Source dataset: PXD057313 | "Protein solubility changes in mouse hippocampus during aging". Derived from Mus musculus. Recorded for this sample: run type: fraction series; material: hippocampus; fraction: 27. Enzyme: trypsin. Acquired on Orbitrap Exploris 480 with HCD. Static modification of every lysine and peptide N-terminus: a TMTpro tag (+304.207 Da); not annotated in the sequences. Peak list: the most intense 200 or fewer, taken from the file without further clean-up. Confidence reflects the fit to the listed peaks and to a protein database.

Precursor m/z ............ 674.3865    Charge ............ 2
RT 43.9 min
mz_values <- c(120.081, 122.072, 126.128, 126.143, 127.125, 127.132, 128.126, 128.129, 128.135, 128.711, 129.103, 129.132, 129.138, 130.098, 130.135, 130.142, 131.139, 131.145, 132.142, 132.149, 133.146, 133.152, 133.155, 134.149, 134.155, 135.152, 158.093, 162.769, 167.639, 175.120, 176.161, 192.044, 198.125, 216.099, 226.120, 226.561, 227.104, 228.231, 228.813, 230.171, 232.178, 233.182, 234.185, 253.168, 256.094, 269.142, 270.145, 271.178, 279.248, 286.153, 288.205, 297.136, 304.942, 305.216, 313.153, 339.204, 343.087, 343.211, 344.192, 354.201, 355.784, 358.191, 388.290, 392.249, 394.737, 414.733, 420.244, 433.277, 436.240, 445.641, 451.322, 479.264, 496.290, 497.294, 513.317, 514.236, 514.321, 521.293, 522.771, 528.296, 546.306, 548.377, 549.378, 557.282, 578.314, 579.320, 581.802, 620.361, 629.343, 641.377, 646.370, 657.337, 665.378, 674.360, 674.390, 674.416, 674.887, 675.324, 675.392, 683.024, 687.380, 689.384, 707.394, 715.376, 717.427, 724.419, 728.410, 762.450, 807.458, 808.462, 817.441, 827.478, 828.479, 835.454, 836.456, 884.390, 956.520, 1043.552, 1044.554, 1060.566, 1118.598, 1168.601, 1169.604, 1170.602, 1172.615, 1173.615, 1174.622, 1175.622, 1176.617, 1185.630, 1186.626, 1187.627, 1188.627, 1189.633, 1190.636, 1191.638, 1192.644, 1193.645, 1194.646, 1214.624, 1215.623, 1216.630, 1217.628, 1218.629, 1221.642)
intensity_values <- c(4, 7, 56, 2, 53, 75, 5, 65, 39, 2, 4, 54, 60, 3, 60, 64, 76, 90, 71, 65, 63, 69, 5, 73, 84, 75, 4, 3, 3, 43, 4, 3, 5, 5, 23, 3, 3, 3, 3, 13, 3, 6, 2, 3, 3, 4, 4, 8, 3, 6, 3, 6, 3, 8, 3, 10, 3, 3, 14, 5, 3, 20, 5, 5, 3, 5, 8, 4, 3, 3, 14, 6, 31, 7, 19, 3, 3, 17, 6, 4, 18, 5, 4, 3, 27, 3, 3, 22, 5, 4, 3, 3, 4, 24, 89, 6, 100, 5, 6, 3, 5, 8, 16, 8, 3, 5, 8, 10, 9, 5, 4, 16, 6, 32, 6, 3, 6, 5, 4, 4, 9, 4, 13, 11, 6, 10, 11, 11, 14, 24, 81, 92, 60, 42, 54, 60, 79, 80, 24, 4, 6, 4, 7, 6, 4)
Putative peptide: SEVSQPQLR (secure, 99%)
Mods: only the fixed ones
Molecular formula: C51[13C]7H99N15[15N]2O19
Calculated mass: 1346.7479 Da
Intensity explained: 60%
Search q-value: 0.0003
Protein match: NAC-alpha domain-containing protein 1 (Nacad, Q5SWP3)
Location: 1043-1051
Taxon: Mus musculus
Precursor neutral mass: 1346.758 Da
Order not fixed by the main ion series: P6-Q7
Explained peaks: 126.13 = tag reporter | 127.13 = tag reporter | 127.13 = tag reporter | 128.13 = tag reporter | 128.13 = tag reporter | 128.14 = tag reporter | 129.13 = tag reporter | 129.14 = tag reporter | 130.14 = tag reporter | 130.14 = tag reporter | 131.14 = tag reporter | 131.15 = tag reporter | 132.14 = tag reporter | 132.15 = tag reporter | 133.15 = tag reporter | 133.15 = tag reporter | 133.16 = tag reporter | 134.15 = tag reporter | 134.16 = tag reporter | 135.15 = tag reporter | 158.09 = y1-NH3 | 175.12 = y1 | 271.18 = y2-NH3 | 288.21 = y2 | 305.22 = intact tag | 313.15 = internal-SQP | 339.20 = internal-PQL | 392.25 = b1 | 496.29 = y4-NH3 | 497.29 = y4-NH3 isotope | 513.32 = y4 | 514.32 = y4 isotope | 521.29 = b2 | 620.36 = b3 | 641.38 = y5 | 665.38 = parent-H2O 2+ | 674.39 = parent 2+ | 674.89 = parent 2+ isotope | 675.39 = parent 2+ 2nd isotope | 689.38 = b4-H2O | 707.39 = b4 | 728.41 = y6 | 807.46 = a5 | 808.46 = a5 isotope | 817.44 = b5-H2O | 827.48 = y7 | 828.48 = y7 isotope | 835.45 = b5 | 836.46 = b5 isotope | 956.52 = y8 | 1060.57 = b7